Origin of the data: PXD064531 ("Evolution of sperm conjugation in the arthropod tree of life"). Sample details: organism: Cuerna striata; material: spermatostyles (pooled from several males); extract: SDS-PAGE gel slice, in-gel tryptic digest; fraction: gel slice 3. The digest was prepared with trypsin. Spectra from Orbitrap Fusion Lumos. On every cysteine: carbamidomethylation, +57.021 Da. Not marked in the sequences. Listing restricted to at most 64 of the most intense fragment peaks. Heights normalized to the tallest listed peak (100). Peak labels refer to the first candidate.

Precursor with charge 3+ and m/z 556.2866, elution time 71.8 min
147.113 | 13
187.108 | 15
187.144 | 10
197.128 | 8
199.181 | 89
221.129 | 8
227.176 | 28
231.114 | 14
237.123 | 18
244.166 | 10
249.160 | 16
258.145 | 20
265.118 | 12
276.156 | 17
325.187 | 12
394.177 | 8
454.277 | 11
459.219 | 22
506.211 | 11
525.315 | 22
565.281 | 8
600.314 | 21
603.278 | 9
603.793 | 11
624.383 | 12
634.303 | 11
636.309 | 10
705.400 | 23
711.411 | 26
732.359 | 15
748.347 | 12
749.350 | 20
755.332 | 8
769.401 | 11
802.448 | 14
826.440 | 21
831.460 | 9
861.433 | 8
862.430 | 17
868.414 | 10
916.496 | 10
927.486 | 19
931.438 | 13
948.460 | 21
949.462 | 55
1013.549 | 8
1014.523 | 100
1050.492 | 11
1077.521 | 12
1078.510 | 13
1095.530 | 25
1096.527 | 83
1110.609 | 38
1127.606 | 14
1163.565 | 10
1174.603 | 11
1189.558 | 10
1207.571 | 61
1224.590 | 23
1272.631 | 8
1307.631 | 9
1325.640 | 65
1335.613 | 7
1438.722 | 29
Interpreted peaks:
147.11: y1
454.28: y4
624.38: y6
711.41: y7
826.44: y8
927.49: y9
1014.52: y10
1127.61: y11
Suggested sequence: GAFTYISTDSGLGHIK
Confidence: 99%
Runners-up: none
Modifications: none
Chemical formula: C75H115N19O24
Theoretical neutral mass: 1665.8362 Da
Precursor error: +1.0 ppm
Share of listed intensity explained: 17%
From protein: Amine oxidase domain-containing protein (g.28406, A0A1B6GBZ3)
Location: 475-490
Observed mass: 1665.838 Da
Termini: one end was not made by the enzyme
Order not shown by the fragments: G1-Y5, G11-L12, G13-I15